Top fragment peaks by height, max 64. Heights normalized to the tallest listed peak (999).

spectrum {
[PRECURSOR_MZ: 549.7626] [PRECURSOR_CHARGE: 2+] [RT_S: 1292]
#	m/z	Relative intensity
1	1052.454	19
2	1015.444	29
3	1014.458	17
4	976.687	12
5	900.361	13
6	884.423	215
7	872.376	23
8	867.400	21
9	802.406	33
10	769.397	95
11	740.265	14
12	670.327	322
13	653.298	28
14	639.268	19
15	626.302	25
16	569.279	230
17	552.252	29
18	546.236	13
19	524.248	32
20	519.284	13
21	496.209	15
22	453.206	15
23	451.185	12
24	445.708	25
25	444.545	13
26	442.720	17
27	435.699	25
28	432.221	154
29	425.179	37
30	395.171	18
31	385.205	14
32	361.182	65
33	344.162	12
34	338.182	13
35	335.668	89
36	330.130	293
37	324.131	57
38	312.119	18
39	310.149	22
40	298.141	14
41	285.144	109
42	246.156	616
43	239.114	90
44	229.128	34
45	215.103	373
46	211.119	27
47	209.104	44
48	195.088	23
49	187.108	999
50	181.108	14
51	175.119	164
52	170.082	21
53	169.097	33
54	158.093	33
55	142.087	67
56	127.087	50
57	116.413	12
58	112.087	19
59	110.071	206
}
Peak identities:
m/z 175.119: y1
m/z 246.156: y2
m/z 361.182: y3
m/z 432.221: y4
m/z 569.279: y5
m/z 285.144: y5 2+
m/z 670.327: y6
m/z 335.668: y6 2+
m/z 769.397: y7
m/z 385.205: y7 2+
m/z 884.423: y8
m/z 442.720: y8 2+
m/z 215.103: b2
m/z 330.130: b3
m/z 158.093: y1-NH3
m/z 229.128: y2-NH3
m/z 552.252: y5-NH3
m/z 653.298: y6-NH3
m/z 867.400: y8-NH3
m/z 312.119: b3-H2O
m/z 187.108: a2
m/z 181.108: int. HA-CO
m/z 209.104: int. HA
m/z 211.119: int. TH-CO
m/z 239.114: int. TH
m/z 310.149: int. THA
m/z 324.131: int. HAD
m/z 338.182: int. VTH
m/z 395.171: int. HADA
m/z 425.179: int. THAD
m/z 453.206: int. DVTH
m/z 110.071: imm(H)
m/z 112.087: imm(R-NH3)
First choice: DVDVTHADAR
Conf.: high
Modifications: none
Molecular formula: C44H71N15O18
Mass error: +0.5 ppm
Intensity explained: 88%
Bond coverage: 8 of 9
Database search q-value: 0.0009

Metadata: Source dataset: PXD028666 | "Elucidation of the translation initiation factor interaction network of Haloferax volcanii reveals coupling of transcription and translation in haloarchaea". This one is from Haloferax volcanii. Sample details: material: cytoplasmic extract, nickel affinity eluate; extract: His6-tag co-affinity isolation, tryptic digest. Peptides were produced with trypsin as the protease. Acquisition: HCD on LTQ Orbitrap Velos.